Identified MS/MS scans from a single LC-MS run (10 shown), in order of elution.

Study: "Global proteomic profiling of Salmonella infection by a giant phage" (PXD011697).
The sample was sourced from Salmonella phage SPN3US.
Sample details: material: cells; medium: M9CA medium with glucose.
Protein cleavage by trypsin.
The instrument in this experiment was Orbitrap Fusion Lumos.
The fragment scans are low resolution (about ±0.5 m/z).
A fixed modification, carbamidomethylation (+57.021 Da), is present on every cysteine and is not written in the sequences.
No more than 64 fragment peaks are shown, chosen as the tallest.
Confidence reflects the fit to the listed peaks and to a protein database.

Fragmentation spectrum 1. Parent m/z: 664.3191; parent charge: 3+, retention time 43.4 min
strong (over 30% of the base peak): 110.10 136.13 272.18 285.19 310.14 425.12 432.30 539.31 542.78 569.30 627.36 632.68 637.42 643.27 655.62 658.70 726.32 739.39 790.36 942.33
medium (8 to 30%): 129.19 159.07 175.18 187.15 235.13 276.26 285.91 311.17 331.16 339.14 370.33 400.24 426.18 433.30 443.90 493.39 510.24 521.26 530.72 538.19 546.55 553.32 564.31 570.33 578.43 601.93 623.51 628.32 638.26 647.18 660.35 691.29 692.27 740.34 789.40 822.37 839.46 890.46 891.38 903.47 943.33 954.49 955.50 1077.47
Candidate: GEDLREQNYM(ox)GLHTVGR [0.99]
Observed mass: 1989.935 Da
Assigned peaks: imm. H at 110.10; imm. Y at 136.13; a2 at 159.07; y1 at 175.18; b2 at 187.15; y5^2 at 285.19; y3 at 331.16; y7^2 at 370.33; y4 at 432.30; y4+i at 433.30; y8^2 at 443.90; b9^2 or b5-H2O at 553.32; y5 at 569.30; y5+i at 570.33; b11^2 at 655.62; prec-H2O^3 at 658.70; y7 at 739.39; y7+i at 740.34; b8 at 942.33; b8+i at 943.33

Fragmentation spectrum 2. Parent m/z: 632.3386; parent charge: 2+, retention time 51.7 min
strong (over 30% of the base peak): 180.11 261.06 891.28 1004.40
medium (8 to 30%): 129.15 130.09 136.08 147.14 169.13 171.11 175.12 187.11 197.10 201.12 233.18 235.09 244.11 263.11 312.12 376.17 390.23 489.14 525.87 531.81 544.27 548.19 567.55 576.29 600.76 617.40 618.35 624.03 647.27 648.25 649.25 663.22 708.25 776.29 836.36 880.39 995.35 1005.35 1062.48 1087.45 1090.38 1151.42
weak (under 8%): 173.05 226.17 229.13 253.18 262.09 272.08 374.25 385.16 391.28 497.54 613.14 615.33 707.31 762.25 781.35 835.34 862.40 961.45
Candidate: IRDFDTLVER [0.90]
Observed mass: 1262.663 Da
Assigned peaks: y1 at 175.12; b2-NH3 at 253.18; y5 at 617.40; b5 at 647.27; y7-NH3 at 862.40

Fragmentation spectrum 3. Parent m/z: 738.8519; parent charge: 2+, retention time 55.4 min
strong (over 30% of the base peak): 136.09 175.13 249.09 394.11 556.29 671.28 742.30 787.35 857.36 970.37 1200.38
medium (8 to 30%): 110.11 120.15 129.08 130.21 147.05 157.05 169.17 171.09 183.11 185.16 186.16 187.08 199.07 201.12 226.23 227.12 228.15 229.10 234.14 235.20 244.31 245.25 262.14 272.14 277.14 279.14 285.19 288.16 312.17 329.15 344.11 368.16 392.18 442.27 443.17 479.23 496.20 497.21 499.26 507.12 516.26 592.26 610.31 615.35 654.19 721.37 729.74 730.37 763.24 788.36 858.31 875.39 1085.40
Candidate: LYDDIDADGGIGPR [0.99]
Observed mass: 1475.689 Da
Assigned peaks: imm. Y at 136.09; y1-H2O at 157.05; y1 at 175.13; a2 at 249.09; y2 at 272.14; b2 at 277.14; y3 at 329.15; b3 at 392.18; y4 at 442.27; a4 at 479.23; y5 at 499.26; b4 at 507.12; y6 at 556.29; a5 at 592.26; y7 at 671.28; prec-H2O^2 at 729.74; y8 at 742.30; y9 at 857.36; y9+i at 858.31; y10 at 970.37; y11 at 1085.40; y12 at 1200.38

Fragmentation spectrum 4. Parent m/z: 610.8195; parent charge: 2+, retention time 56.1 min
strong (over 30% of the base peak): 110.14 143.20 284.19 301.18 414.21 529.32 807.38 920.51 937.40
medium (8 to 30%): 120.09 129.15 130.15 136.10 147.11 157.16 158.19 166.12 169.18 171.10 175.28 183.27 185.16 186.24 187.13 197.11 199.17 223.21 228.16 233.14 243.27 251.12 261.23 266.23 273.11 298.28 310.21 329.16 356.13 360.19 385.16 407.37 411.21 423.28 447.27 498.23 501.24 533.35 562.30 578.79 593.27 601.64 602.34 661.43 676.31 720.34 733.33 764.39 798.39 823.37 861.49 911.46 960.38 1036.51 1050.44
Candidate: YHLSPAELYK [0.99]
Observed mass: 1219.624 Da
Assigned peaks: imm. H at 110.14; y1-H2O at 129.15; y1 at 147.11; a2 at 273.11; b2 at 301.18; y2 at 310.21; b3 at 414.21; y3 at 423.28; b4 at 501.24; y9^2 at 529.32; y6 at 720.34; b7 at 798.39; y7 at 807.38; b8 at 911.46; y8 at 920.51

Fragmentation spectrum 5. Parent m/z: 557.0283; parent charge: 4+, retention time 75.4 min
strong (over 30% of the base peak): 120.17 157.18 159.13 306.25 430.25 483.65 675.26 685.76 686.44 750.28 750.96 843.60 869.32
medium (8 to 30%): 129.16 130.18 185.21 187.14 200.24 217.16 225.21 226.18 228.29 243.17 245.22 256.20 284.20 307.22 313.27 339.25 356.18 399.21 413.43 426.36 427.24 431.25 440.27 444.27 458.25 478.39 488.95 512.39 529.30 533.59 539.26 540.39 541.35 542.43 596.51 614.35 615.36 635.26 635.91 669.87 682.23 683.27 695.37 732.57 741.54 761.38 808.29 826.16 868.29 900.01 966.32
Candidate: ALQNLWETWQEMHKPGTR [0.99]
Observed mass: 2224.084 Da
Assigned peaks: a2 or y1-H2O at 157.18; imm. W at 159.13; b2 at 185.21; b3 at 313.27; y4 at 430.25; y4+i at 431.25; b5 at 540.39; b5+i at 541.35; y9^2 at 542.43; y11^2 at 685.76; y6 at 695.37; y12^2 at 750.28; y13^2 at 843.60; y14^2 at 900.01

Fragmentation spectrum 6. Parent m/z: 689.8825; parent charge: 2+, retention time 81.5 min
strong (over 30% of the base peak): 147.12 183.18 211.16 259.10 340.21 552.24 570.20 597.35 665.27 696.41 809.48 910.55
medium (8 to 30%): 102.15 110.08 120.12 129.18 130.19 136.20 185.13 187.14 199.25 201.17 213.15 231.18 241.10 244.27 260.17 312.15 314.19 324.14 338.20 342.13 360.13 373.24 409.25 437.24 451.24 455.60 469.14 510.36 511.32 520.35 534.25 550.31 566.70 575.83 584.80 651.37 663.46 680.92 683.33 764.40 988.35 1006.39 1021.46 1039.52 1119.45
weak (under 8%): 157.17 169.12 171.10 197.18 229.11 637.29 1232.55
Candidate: (pyro)-QVEETLVSHLLK [0.99]
Observed mass: 1377.750 Da
Assigned peaks: imm. H at 110.08; y1-H2O at 129.18; y1 at 147.12; a2 at 183.18; b2 at 211.16; y2 at 260.17; a3 at 312.15; b3 at 340.21; y3 at 373.24; b4-H2O at 451.24; b4 at 469.14; y4 at 510.36; y9^2 at 520.35; b5-H2O at 552.24; b5 at 570.20; y10^2 at 584.80; y5 at 597.35; b6-H2O at 665.27; prec-H2O^2 at 680.92; b6 at 683.33; y6 at 696.41; b7-H2O at 764.40; y7 at 809.48; y8 at 910.55; b9 at 1006.39; y9 at 1039.52; b10 at 1119.45; b11 at 1232.55

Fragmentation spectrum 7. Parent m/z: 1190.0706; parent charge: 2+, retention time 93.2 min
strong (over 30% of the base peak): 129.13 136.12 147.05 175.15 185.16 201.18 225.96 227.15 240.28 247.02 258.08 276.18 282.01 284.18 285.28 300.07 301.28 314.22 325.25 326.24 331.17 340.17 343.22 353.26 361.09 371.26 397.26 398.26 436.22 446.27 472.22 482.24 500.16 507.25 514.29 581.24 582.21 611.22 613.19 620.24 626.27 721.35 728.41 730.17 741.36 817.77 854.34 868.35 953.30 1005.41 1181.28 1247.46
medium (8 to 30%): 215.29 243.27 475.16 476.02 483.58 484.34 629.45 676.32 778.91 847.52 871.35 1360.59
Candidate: EGLAELDQYINQHFTLACEK [0.99]
Observed mass: 2378.127 Da
Assigned peaks: imm. Y at 136.12; y1 at 147.05; y2 at 276.18; b3 at 300.07; b4 at 371.26; y3 at 436.22; a5 at 472.22; b5-H2O at 482.24; b5 at 500.16; y4 at 507.25; b6 at 613.19; y5 at 620.24; y6 at 721.35; b7 at 728.41; y7 at 868.35; b15-H2O^2 at 871.35; y8 at 1005.41; prec-H2O^2 at 1181.28; y10 at 1247.46; y11 at 1360.59

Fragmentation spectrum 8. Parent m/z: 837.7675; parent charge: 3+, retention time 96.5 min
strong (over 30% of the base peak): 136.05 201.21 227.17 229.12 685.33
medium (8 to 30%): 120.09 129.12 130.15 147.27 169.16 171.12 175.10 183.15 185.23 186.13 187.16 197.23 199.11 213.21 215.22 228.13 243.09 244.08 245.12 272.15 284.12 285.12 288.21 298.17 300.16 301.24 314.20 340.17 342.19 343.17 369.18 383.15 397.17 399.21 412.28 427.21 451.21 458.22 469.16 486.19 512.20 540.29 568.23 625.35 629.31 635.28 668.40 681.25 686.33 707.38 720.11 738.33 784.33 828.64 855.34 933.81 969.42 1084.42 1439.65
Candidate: DLYPELEVIGINADNAVPHYLR [0.99]
Observed mass: 2510.281 Da
Assigned peaks: imm. Y at 136.05; y1 at 175.10; a2 at 201.21; b2 at 229.12; y2 at 288.21; y5^2 at 343.17; y3 at 451.21; y11^2 at 635.28; y5 at 685.33; y5+i at 686.33; y19^3 at 707.38; y6 at 784.33; y7 or b16-H2O^2 at 855.34; y8 at 969.42; y9 at 1084.42; y13 at 1439.65

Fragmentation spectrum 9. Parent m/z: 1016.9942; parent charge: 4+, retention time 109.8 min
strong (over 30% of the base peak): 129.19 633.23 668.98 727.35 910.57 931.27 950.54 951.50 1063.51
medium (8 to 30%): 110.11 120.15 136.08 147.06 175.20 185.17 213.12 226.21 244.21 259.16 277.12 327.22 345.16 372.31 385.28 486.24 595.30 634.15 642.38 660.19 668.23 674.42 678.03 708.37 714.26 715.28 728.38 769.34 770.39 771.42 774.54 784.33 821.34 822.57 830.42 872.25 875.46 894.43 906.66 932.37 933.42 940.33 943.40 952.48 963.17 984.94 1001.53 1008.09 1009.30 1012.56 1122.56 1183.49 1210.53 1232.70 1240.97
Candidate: TDKPAFSFQGHPEASPGPHDAAPLFDHFIELIEQYR [0.90]
Observed mass: 4063.948 Da
Assigned peaks: imm. H at 110.11; imm. F at 120.15; imm. Y at 136.08; y1 at 175.20; b3-H2O at 327.22; b3 at 345.16; y4 at 595.30; b6-H2O at 642.38; b6 at 660.19; y10^2 at 674.42; y5 at 708.37; y6 at 821.34; y21^3 at 822.57; b8 at 894.43; y14^2 at 910.57; y7-NH3 at 933.42; y7 at 950.54; y7+i at 951.50; prec-H2O^4 at 1012.56; y8 at 1063.51; y9 at 1210.53

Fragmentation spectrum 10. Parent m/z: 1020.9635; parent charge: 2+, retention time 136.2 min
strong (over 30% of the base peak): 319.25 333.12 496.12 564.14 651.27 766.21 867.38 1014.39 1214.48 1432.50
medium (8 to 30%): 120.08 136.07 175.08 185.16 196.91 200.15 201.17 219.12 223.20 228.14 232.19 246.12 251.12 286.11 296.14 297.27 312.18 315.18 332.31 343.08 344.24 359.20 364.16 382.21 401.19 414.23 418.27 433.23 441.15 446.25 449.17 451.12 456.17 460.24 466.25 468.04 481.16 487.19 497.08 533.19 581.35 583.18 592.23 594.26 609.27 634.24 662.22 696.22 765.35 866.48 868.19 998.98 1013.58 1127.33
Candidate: YSMNISMSLFTNGQFSGR picked at isotope +1 [0.90]
Observed mass: 2039.912 Da (M+1 peak)
Assigned peaks: imm. F at 120.08; y1 at 175.08; a2 at 223.20; y2 at 232.19; b2 at 251.12; y3 at 319.25; b3-H2O at 364.16; b3 at 382.21; y4-NH3 at 449.17; y4 at 466.25; b4 at 496.12; b4+i at 497.08; y10^2 at 564.14; a5 at 581.35; b5-NH3 at 592.23; y5 at 594.26; b5 at 609.27; y6 at 651.27; b6 at 696.22; y7 at 765.35; y8 at 866.48; y9 at 1013.58